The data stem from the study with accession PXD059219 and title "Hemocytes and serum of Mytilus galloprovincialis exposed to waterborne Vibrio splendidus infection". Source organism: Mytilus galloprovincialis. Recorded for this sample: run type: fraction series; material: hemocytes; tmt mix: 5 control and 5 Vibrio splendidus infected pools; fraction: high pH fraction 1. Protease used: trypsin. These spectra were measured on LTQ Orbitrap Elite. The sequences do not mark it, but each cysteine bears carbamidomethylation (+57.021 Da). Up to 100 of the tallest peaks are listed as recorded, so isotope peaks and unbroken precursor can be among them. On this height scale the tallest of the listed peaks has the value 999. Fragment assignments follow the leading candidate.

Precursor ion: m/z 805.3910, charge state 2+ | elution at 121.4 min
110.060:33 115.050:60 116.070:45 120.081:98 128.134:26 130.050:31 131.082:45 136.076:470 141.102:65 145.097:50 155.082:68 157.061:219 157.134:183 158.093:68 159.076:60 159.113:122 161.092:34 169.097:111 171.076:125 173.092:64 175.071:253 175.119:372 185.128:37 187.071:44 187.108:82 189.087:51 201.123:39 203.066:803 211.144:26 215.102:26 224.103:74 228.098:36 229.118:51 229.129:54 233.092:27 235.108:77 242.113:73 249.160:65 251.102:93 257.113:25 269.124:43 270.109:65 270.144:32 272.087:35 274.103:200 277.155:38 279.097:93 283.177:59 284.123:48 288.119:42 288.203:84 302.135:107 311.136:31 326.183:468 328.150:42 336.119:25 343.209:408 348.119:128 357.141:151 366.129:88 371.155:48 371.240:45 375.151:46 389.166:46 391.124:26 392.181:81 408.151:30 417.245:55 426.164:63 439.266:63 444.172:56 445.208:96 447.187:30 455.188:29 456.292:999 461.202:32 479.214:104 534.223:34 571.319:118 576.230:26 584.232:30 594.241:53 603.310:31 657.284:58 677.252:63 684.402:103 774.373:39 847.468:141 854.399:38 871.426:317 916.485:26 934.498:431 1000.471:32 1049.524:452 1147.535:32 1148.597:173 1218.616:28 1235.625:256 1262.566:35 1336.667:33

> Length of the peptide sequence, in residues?
15 residues.

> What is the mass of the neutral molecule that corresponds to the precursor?
Neutral mass = 2 × (m/z − 1.00728) = 1608.767 Da.

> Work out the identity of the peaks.
136.076 (imm. Y) | 141.102 (internal-PA-CO) | 145.097 (internal-AT-CO) | 155.082 (internal-AT-H2O) | 158.093 (y1-NH3) | 159.076 (internal-DA-CO) | 159.113 (internal-SV-CO) | 161.092 (internal-TS-CO) | 169.097 (internal-PA) | 171.076 (internal-TS-H2O) | 173.092 (internal-AT) | 175.071 (a2) | 175.119 (y1) | 187.071 (internal-DA) | 187.108 (internal-SV) | 189.087 (internal-TS) | 201.123 (internal-ID-CO) | 203.066 (b2) | 211.144 (internal-LP) | 215.102 (internal-VD) | 229.118 (internal-ID) | 229.129 (y2-NH3) | 233.092 (internal-SY-H2O) | 249.160 (internal-YI-CO) | 251.102 (internal-SY) | 270.109 (internal-DAT-H2O) | 274.103 (b3) | 277.155 (internal-YI) | 284.123 (internal-SVD-H2O) | 288.119 (internal-DAT) | 302.135 (internal-SVD) | 326.183 (y3-NH3) | 343.209 (y3) | 348.119 (internal-DSY-H2O) | 357.141 (b4-H2O) | 366.129 (internal-DSY) | 375.151 (b4) | 389.166 (internal-SVDS) | 392.181 (internal-YID) | 439.266 (y4-NH3) | 444.172 (b5-H2O) | 456.292 (y4) | 479.214 (internal-DSYI) | 571.319 (y5) | 684.402 (y6) | 847.468 (y7) | 916.485 (y8-H2O) | 934.498 (y8) | 1049.524 (y9) | 1148.597 (y10) | 1235.625 (y11) | 1336.667 (y12)

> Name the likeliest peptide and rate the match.
SDATSVDSYIDLPAR (prob. 99%)

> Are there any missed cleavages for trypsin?
Missed cleavages: none.